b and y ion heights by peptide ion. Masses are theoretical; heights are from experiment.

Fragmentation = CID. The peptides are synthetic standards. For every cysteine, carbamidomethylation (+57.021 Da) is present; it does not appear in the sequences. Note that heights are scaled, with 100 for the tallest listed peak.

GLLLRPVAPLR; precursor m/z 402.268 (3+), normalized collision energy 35
171.113; 8 "b2"
284.197; 5 "b3"
326.711; 3 "y6(2+)"
375.255; 1 "b7(2+)"
385.256; 2 "y3"
410.774; 1 "b8(2+)"
461.303; 23 "y8(2+)"
517.845; 100 "y9(2+)"
553.382; 1 "b5"
652.414; 1 "y6"

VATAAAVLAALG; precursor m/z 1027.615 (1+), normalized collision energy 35
697.424; 2 "b8"
768.461; 8 "b9"
839.499; 43 "b10"
952.583; 100 "b11"

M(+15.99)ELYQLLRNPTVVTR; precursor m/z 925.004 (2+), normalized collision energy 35
375.235; 4 "y3"
390.169; 3 "b3"
474.303; 3 "y4"
553.233; 1 "b4"
575.351; 1 "y5"
584.862; 2 "y10(2+)"
589.305; 1 "b9(2+)"
648.891; 4 "y11(2+)"
672.404; 22 "y6"
681.291; 1 "b5"
688.356; 1 "b11(2+)"
730.423; 6 "y12(2+)"
737.890; 2 "b12(2+)"
786.447; 100 "y7"
787.424; 42 "b13(2+)"
794.375; 2 "b6"
851.486; 7 "y14(2+)"
907.459; 5 "b7"
1055.632; 1 "y9"
1063.560; 7 "b8"
1177.603; 8 "b9"
1375.704; 2 "b11"
1474.772; 5 "b12"
1573.841; 3 "b13"
1674.888; 5 "b14"